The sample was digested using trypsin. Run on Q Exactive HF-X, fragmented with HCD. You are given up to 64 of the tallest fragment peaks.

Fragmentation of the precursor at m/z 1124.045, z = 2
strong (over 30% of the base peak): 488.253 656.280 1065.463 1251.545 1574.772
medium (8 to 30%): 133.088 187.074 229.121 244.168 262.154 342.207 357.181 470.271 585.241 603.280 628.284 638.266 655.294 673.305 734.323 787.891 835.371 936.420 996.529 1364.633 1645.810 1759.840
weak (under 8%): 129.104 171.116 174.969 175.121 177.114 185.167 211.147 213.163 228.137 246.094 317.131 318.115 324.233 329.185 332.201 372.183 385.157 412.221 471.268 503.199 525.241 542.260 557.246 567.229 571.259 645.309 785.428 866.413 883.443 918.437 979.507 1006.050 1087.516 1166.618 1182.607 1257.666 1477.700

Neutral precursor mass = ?
Take the m/z, subtract 1.00728, multiply what remains by 2, and you get 2246.075 Da.

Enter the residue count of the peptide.
Length: 20 residues.

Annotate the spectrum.
488.253: y4+, 1574.772: y13+, 1251.545: y10+, 656.280: b7-NH3+, 1065.463: y9+, 673.305: b7+, 936.420: y8+, 1364.633: y11+, 603.280: y5+, 585.241: b6-NH3+, 262.154: y2+, 1645.810: y14+, 835.371: y7+, 655.294: b7-H2O+, 1759.840: y15+, 996.529: b10+, 787.891: y13++, 187.074: internal GE, 734.323: y6+, 357.181: b4+, 883.443: b9+, 318.115: internal GEM, 175.121: y1+, 317.131: internal MNA, 979.507: b10-NH3+, 329.185: a4+, 211.147: internal PL, 171.116: b2+, 645.309: a7+, 228.137: b3+, 246.094: internal MN, 1182.607: b11+, 324.233: internal PLL, 866.413: b9-NH3+

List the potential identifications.
1. GLGEMNAPLLWETTMDPESR (99%)

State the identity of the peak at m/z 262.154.
Identity of m/z 262.154: y2+ - the last 2 residues (SR), charge 1+.

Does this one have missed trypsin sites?
None.

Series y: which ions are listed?
y1, y2, y4, y5, y6, y7, y8, y9, y10, y11, y13, y14 and y15.

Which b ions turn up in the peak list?
b2, b3, b4, b7, b9, b10 and b11.